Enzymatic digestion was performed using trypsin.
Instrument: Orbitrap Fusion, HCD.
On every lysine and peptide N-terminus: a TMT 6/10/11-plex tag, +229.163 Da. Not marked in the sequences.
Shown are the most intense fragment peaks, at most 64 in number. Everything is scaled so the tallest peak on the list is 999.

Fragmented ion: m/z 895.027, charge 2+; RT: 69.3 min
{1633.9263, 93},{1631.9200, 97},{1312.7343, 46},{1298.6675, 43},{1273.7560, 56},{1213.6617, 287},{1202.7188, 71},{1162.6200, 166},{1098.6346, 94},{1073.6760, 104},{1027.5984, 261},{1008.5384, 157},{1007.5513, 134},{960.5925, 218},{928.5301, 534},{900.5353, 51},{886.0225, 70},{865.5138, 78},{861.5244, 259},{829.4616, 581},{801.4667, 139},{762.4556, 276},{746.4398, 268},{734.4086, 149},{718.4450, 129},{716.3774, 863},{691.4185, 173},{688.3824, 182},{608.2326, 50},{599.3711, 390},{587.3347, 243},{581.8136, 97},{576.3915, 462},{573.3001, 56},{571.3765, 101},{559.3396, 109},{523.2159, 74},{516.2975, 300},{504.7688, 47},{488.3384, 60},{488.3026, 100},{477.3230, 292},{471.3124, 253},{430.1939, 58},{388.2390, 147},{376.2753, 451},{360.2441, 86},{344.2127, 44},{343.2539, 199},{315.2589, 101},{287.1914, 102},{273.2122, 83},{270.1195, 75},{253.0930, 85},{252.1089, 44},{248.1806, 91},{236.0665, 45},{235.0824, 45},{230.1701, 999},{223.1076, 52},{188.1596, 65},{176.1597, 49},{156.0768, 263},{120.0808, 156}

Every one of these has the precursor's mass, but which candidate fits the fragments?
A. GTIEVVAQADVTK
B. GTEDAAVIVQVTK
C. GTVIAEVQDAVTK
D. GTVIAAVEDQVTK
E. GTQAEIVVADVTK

E, that is, GTQAEIVVADVTK.

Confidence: firm
Fragment annotation:
  230.1701 intact tag
  287.1914 b1
  360.2441 a2
  376.2753 y1
  388.2390 b2
  430.1939 internal TQAE
  477.3230 y2
  488.3026 a3
  516.2975 b3
  559.3396 a4
  576.3915 y3
  587.3347 b4
  688.3824 a5
  691.4185 y4
  716.3774 b5
  762.4556 y5
  801.4667 a6
  829.4616 b6
  861.5244 y6
  886.0225 p-H2O 2+
  900.5353 a7
  928.5301 b7
  960.5925 y7
  1027.5984 b8
  1073.6760 y8
  1098.6346 b9
  1202.7188 y9
  1213.6617 b10
  1273.7560 y10
  1312.7343 b11